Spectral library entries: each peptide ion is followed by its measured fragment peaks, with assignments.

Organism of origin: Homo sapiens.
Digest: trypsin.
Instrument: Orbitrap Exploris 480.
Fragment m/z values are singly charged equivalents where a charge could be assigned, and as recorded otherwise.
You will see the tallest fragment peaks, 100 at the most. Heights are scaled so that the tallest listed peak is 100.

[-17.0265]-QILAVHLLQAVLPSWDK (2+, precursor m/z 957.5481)
	110.07 3 "imm(H)"
	120.08 2
	129.10 2 "y1-H2O"
	136.08 1
	141.05 2
	147.11 2 "y1"
	155.07 3
	159.09 2 "imm(W)"
	262.14 3 "y2"
	338.21 4 "b3"
	409.25 7 "b4"
	448.22 2 "y3"
	486.20 3 "int PSWD"
	508.31 2 "b5"
	535.25 1 "y4"
	614.29 2 "y5-H2O"
	617.38 2 "a6"
	632.30 26 "y5"
	645.37 9 "b6"
	662.40 1
	687.36 1
	745.39 7 "y6"
	758.46 9 "b7"
	775.48 2
	844.46 3 "y7"
	871.54 6 "b8"
	915.50 4 "y8"
	999.60 6 "b9"
	1026.53 1 "y9-NH3"
	1043.55 3 "y9"
	1044.54 2
	1070.64 7 "b10"
	1156.64 10 "y10"
	1169.70 14 "b11"
	1269.72 8 "y11"
	1282.79 16 "b12"
	1390.68 2
	1406.78 19 "y12"
	1505.86 2 "y13"
	1767.99 1 "b16"
	1896.08 2
	1898.05 2
	1914.09 100 "parent"
Probability: 0.99

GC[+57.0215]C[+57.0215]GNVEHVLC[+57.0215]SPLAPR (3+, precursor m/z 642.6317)
	110.07 16 "imm(H)"
	120.08 80
	129.10 37
	133.04 18 "imm(C(cam))"
	136.08 17
	147.11 19
	157.10 14
	159.09 11
	159.11 7
	165.10 9
	173.13 18
	175.12 6 "y1"
	178.05 16
	183.06 8
	183.15 6
	185.17 6
	186.09 6
	187.14 8
	190.07 13 "a2"
	200.10 7
	201.03 16
	201.12 10
	207.11 20
	210.02 13
	211.15 6
	213.09 6
	218.06 22 "b2"
	226.69 19
	226.72 7
	235.11 13
	251.10 11
	272.17 11 "y2"
	273.07 9
	276.16 6
	280.13 12
	285.16 11
	287.08 11
	315.13 6
	332.10 7 "int C[+57.0215]GN"
	364.19 14
	403.14 35
	431.17 6 "int C[+57.0215]GNV"
	444.17 8
	488.23 7
	488.74 11
	499.23 10
	553.34 18
	553.35 13 "y5"
	560.77 7
	575.31 12 "y10++"
	577.76 8
	616.29 6
	625.30 10
	629.31 8
	633.31 9
	634.30 26
	640.38 14 "y6"
	667.33 7
	675.30 7
	729.43 48
	763.40 17
	774.89 26 "y14++"
	781.39 6
	795.39 9
	796.36 8
	800.41 37 "y7"
	812.46 30
	839.93 8
	847.42 7
	850.43 15
	855.91 27
	880.40 6
	881.44 7
	882.49 8
	907.45 18
	913.50 33 "y8"
	924.40 8
	942.45 11
	975.48 17
	979.56 30
	999.48 53
	1012.56 14 "y9"
	1037.47 11
	1051.50 34
	1071.47 6
	1084.53 25
	1086.58 18
	1109.52 39
	1110.50 12
	1127.53 8
	1127.55 17
	1138.55 26
	1149.62 11 "y10"
	1154.52 10
	1184.59 7
	1491.76 15 "y13"
	1549.80 48
	1691.79 21 "y15-NH3"
	1708.83 100 "y15"
	1923.98 85
Probability: 0.99

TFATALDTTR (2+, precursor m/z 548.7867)
	110.07 27
	120.08 42 "imm(F)"
	123.08 5
	129.10 26
	130.09 8
	136.08 57
	147.11 12
	155.08 5
	166.06 5
	171.11 6
	173.09 7
	173.13 7
	175.12 15 "y1"
	178.05 19
	182.08 6
	185.13 5
	185.16 7
	187.11 7
	199.18 18
	201.12 8
	203.10 6
	210.03 7
	211.11 6
	213.16 6
	215.14 6
	221.13 91 "a2"
	223.06 9
	226.12 8
	226.70 22
	228.13 12
	231.10 6
	239.10 19
	249.12 29 "b2"
	279.13 10
	281.09 11
	283.14 100
	300.67 11
	311.14 34
	320.16 7 "b3"
	366.17 5
	368.16 5
	377.22 7 "y3"
	381.19 6
	384.22 5
	400.72 5
	402.17 9
	407.23 7
	412.15 8
	492.24 10 "b5"
	504.26 7
	539.79 8 "parent-H2O++"
	540.27 8 "parent-NH3++"
	600.33 14
	605.33 27 "b6"
	672.40 6
	676.36 30 "y6"
	757.37 7
	777.41 43 "y7"
	779.43 17
	794.43 5
	795.44 8
	830.43 13 "y8-H2O"
	838.39 6
	848.45 91 "y8"
	870.44 9
	872.41 26
	877.42 5
	939.48 5
	985.50 7
Probability: 0.99

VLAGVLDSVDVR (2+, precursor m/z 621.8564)
	110.07 36
	120.08 11
	129.10 5
	130.07 4
	136.08 4
	159.08 4
	159.09 11
	169.13 4
	173.13 2
	175.12 4 "y1"
	178.05 2
	185.16 13 "a2"
	187.07 3
	199.18 4
	200.14 2
	210.03 3
	211.34 2
	212.11 2
	213.16 10 "b2"
	214.16 2
	217.14 3
	225.13 2
	226.69 4
	226.72 4
	227.18 4
	228.13 3 "int AGV"
	235.11 3
	239.12 4
	242.15 6 "int LAG"
	245.13 2
	249.10 2
	251.15 5
	258.11 4
	267.11 32
	274.19 6 "y2"
	286.14 7
	313.23 2 "a4"
	327.20 5
	341.22 4 "b4"
	353.18 3
	355.24 2
	364.24 4
	371.20 8
	377.15 19
	395.17 35
	405.21 3
	412.29 3 "a5"
	440.29 2 "b5"
	446.73 3
	462.24 4
	463.23 3
	470.24 2
	475.27 3
	480.26 20 "y9++"
	486.29 3
	490.24 4
	493.28 5
	508.25 100
	510.30 3
	521.26 2
	536.25 3
	575.32 13 "y5"
	593.34 36
	603.33 7
	604.31 10
	640.35 3
	652.38 3
	654.39 7
	680.38 5
	681.38 9
	688.41 2
	690.34 7 "y6"
	739.43 3
	750.40 3
	767.41 4
	768.41 15
	801.46 4
	803.42 22 "y7"
	841.09 2
	867.96 2
	872.49 4
	879.43 3
	916.51 2
	943.54 6
	954.49 3
	959.53 8 "y9"
	960.51 4
	1030.56 29 "y10"
	1124.63 2
Probability: 0.99